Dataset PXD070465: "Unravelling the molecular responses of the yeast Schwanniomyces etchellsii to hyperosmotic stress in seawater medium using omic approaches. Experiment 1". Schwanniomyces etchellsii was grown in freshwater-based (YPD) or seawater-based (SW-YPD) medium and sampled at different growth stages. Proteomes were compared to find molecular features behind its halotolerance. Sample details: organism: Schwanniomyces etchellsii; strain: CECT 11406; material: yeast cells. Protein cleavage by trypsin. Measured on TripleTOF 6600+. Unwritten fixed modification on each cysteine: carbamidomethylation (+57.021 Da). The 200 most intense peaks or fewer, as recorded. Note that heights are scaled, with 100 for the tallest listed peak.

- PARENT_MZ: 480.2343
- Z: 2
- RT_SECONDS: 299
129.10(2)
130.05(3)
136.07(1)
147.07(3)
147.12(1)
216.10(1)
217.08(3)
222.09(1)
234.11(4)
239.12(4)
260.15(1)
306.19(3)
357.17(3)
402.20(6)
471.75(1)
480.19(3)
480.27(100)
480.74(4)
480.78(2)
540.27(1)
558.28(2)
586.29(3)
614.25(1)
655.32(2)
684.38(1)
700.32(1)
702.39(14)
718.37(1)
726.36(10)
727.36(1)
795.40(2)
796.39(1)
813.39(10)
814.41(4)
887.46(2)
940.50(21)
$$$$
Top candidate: KMNPSPASQ
Match confidence: 0.99
PTMs: none
Elemental formula: C39H66N12O14S
Observed mass: 958.454 Da
Identified fragments:
130.05: y1-NH3+
147.07: y1+
216.10: y2-H2O+
217.08: y2-NH3+
234.11: y2+
260.15: b2+
402.20: y4+
540.27: b5-H2O+
558.28: b5+
586.29: y6+
655.32: b6+
700.32: y7+
726.36: b7+
727.36: b7+ 13C
795.40: b8-H2O+
813.39: b8+